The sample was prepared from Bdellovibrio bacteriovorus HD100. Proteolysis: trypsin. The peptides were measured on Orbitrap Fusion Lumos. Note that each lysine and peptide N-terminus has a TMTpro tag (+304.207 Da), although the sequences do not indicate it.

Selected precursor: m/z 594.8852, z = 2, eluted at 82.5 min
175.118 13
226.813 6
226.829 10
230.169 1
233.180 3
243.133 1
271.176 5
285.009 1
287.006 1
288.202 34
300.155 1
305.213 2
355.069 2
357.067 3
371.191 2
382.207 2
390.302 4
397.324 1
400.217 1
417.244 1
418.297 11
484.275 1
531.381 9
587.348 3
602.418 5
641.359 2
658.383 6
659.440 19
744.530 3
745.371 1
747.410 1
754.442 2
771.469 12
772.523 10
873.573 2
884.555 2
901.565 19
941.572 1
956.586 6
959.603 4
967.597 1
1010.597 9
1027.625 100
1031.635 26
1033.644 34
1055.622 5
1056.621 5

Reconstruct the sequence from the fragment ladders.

Precursor record: m/z 594.8852 | charge 2+ | neutral mass 1187.756 Da.

y ions: C-terminus first, starting mass water plus a proton (19.018):
y1 175.118: +156.100 = R
y2 288.202: +113.084 = L/I
y3 417.244: +129.042 = E
y5 587.348: +170.104 = a gap consistent with A + V, or G + L/I
y6 658.383: +71.035 = A
y7 771.469: +113.086 = L/I
How far from the last y ion to MH+? 417.29 = L/I with the terminal +304.21

b ions in order from the N-terminus, measured from a proton (1.007):
b1 418.297: +417.290 = L/I with the terminal +304.21
b2 531.381: +113.084 = L/I
b3 602.418: +71.037 = A
b4 659.440: +57.022 = G
b5 772.523: +113.083 = L/I
b6 901.565: +129.042 = E
Step from the final b ion to the whole peptide (MH+ - H2O): 269.19 = a gap consistent with L/I + R

Sequence matched: LLAGLEIR (theoretical mass 1187.756 Da). The steps do not tell L from I, so the letters chosen there are not shown by the ladders.

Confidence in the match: 99%
Peak annotations:
* 175.12 = y1
* 271.18 = y2-NH3
* 288.20 = y2
* 300.16 = int. GLE
* 305.21 = intact tag
* 371.19 = int. AGLE
* 390.30 = a1
* 400.22 = y3-NH3
* 417.24 = y3
* 418.30 = b1
* 531.38 = b2
* 587.35 = y5
* 602.42 = b3
* 641.36 = y6-NH3
* 658.38 = y6
* 659.44 = b4
* 744.53 = a5
* 754.44 = y7-NH3
* 771.47 = y7
* 772.52 = b5
* 873.57 = a6
* 901.57 = b6